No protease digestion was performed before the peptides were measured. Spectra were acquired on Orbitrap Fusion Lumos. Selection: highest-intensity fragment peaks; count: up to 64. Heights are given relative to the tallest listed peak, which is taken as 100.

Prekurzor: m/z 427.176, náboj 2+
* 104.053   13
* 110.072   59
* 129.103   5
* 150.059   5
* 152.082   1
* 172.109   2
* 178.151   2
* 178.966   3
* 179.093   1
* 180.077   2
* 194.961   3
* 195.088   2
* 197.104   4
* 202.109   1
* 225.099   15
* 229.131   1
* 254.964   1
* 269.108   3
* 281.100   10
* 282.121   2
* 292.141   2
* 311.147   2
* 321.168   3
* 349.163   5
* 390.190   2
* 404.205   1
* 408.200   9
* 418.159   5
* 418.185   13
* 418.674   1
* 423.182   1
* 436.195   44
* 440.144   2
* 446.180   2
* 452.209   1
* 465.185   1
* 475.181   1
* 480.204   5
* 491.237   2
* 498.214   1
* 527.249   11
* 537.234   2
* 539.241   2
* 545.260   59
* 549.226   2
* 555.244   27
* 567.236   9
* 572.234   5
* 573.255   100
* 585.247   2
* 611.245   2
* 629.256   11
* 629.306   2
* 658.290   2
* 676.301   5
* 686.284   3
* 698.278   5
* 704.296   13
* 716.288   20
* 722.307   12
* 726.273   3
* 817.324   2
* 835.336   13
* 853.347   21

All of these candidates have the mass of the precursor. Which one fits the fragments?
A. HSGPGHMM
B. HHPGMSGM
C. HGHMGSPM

A fits best.

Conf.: 99%
Ion assignments: 104.053 immonium M, 110.072 immonium H, 150.059 y1, 195.088 GH internal, 197.104 a2, 225.099 b2, 269.108 HM internal, 281.100 y2, 282.121 b3, 292.141 PGH internal, 349.163 GPGH internal, 408.200 a5, 418.159 y3, 418.185 b5-H2O, 423.182 PGHM internal, 436.195 b5, 475.181 y4, 545.260 a6, 555.244 b6-H2O, 572.234 y5, 573.255 b6, 629.256 y6, 676.301 a7, 686.284 b7-H2O, 698.278 y7-H2O, 704.296 b7, 716.288 y7, 853.347 precursor